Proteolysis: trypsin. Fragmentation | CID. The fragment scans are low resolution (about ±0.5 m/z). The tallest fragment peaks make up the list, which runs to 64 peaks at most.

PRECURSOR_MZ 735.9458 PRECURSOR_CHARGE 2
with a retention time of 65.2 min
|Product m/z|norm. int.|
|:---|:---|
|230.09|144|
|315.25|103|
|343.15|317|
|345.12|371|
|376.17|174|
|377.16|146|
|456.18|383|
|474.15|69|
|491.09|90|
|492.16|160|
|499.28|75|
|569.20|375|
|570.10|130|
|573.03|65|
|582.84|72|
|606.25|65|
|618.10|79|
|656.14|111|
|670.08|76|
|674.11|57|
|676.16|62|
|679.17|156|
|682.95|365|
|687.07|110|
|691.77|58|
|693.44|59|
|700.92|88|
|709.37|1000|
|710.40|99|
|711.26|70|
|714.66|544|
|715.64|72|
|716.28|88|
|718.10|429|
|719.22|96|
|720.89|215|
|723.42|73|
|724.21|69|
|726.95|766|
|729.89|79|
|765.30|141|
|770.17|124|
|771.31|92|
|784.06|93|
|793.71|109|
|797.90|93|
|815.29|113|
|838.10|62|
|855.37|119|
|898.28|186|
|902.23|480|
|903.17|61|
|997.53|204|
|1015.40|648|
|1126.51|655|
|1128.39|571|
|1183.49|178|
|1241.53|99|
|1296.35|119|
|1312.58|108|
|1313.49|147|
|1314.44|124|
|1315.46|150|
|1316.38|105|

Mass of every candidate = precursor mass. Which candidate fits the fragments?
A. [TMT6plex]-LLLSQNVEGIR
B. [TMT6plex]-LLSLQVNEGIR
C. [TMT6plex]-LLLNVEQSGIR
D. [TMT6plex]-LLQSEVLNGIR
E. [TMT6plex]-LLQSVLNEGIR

It's A: [TMT6plex]-LLLSQNVEGIR. The matched b and y ions number 18 for A, 14 for B, 10 for C, 8 for D and 12 for E.

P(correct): 99%
Assigned peaks:
315.25 a(1)
343.15 b(1)
345.12 y(3)
456.18 b(2)
474.15 y(4)
569.20 b(3)
570.10 b(3)+i
573.03 y(5)
656.14 b(4)
670.08 y(6)-NH3
687.07 y(6)
726.95 precursor-H2O(2+)
815.29 y(7)
898.28 b(6)
902.23 y(8)
903.17 y(8)+i
997.53 b(7)
1015.40 y(9)
1126.51 b(8)
1128.39 y(10)
1183.49 b(9)